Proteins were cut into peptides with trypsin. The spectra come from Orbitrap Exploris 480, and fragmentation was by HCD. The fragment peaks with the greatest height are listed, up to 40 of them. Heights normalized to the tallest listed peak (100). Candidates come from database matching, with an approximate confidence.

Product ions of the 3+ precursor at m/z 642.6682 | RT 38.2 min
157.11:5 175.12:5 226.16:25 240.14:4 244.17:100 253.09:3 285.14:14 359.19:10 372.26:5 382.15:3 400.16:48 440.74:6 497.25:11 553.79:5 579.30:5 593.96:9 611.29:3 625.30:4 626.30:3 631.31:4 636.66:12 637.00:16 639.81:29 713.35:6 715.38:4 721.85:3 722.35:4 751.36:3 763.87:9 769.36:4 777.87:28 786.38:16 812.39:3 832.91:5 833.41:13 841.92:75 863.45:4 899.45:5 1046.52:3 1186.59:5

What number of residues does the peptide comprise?
16 residues long.

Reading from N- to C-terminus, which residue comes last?
Lysine, i.e. K.

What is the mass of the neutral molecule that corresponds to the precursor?
Applying (m/z − 1.00728) × 3 yields 1924.983 Da.

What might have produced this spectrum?
RPQDNLRPEGDFEKPK [0.99]

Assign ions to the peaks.
244.17 = y2; 841.92 = b14^2; 639.81 = b11^2; 777.87 = b13^2; 226.16 = y2-18; 637.00 = p-17^3; 833.41 = b14-17^2; 636.66 = p-18^3; 497.25 = b4; 440.74 = b7^2; 713.35 = b12^2; 372.26 = y3; 553.79 = b9^2; 832.91 = b14-18^2; 631.31 = b11-17^2; 863.45 = b7-17; 769.36 = b13-17^2; 715.38 = y12^2; 1046.52 = y9; 611.29 = b5